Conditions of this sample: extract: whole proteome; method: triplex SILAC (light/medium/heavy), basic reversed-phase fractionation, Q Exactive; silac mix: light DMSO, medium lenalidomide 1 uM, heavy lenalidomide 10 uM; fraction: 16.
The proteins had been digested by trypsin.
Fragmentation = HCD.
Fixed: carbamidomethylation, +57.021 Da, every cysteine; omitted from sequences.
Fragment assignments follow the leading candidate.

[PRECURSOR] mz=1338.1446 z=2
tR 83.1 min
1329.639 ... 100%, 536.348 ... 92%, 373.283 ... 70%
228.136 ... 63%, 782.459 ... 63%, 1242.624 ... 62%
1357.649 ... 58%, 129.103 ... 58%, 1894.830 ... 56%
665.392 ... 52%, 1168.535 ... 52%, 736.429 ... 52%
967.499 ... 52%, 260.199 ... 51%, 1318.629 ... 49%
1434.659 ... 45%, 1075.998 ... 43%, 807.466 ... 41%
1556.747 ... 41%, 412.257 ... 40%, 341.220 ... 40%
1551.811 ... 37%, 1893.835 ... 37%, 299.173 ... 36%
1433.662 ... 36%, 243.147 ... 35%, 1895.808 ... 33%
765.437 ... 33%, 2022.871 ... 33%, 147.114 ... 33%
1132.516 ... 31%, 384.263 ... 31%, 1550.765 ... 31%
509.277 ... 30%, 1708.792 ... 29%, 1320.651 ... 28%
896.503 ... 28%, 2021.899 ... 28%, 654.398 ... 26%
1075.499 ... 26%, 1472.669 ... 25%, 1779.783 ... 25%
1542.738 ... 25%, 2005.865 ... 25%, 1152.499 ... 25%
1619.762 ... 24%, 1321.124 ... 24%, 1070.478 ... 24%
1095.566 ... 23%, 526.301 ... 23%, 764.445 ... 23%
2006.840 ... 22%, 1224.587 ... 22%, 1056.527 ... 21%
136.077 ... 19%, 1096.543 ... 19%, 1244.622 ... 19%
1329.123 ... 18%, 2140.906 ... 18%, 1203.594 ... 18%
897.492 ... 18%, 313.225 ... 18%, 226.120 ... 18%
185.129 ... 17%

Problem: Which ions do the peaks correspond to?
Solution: 147.114 y1, 260.199 y2, 373.283 y3, 536.348 y4, 665.392 y5, 736.429 y6, 807.466 y7, 967.499 y8, 1095.566 y9, 1242.624 y10, 1357.649 y11, 1472.669 y12, 1619.762 y13, 1779.783 y14, 1893.835 y15, 2021.899 y16, 1075.499 y17++, 1132.516 y18++, 1224.587 y20++, 228.136 b3, 341.220 b4, 412.257 b5, 526.301 b6, 654.398 b7, 782.459 b8, 896.503 b9, 1056.527 b10, 1203.594 b11, 1318.629 b12, 1433.662 b13, 1708.792 b15, 1070.478 b19++, 129.103 y1-H2O, 509.277 b6-NH3, 764.445 b8-H2O, 765.437 b8-NH3, 313.225 a4, 384.263 a5, 1329.123 precursor-H2O++, 1329.639 precursor-NH3++, 185.129 internal LA, 243.147 internal NK, 299.173 internal LAN, 136.077 imm Y, 1075.998 y17++ isotope, 1434.659 b13 isotope, 1894.830 y15 isotope

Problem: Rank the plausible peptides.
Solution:
#1 GGILANKQNCFDDFQCAAEYLIK (99%)

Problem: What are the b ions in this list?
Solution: b3, b4, b5, b6, b7, b8, b9, b10, b11, b12, b13, b15 and b19.